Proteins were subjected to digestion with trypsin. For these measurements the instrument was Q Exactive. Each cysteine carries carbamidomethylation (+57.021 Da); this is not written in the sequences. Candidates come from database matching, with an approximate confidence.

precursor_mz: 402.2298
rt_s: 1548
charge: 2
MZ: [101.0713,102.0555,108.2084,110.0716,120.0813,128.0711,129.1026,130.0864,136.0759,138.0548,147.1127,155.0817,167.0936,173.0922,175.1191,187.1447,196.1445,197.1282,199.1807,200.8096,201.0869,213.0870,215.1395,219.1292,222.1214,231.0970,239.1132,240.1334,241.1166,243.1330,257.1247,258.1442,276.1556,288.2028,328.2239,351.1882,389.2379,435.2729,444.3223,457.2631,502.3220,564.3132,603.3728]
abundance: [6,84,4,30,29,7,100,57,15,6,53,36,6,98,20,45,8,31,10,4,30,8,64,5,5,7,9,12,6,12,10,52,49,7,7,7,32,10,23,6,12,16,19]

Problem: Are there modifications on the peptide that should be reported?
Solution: No, none.

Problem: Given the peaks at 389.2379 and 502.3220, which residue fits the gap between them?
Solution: Gap of 113.0841 observed, consistent with residue mass 113.0841 for leucine or isoleucine (L/I).

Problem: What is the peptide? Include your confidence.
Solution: AETLIEK
P(correct): 95%

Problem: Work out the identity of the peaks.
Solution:
y1-18 129.10
a2 173.09
Imm-E 102.06
y1-17 130.09
y1 147.11
y2-18 258.14
y2 276.16
y3 389.24
b2 201.09
y5 603.37
y4 502.32
int. TLI 328.22
int. ETLI 457.26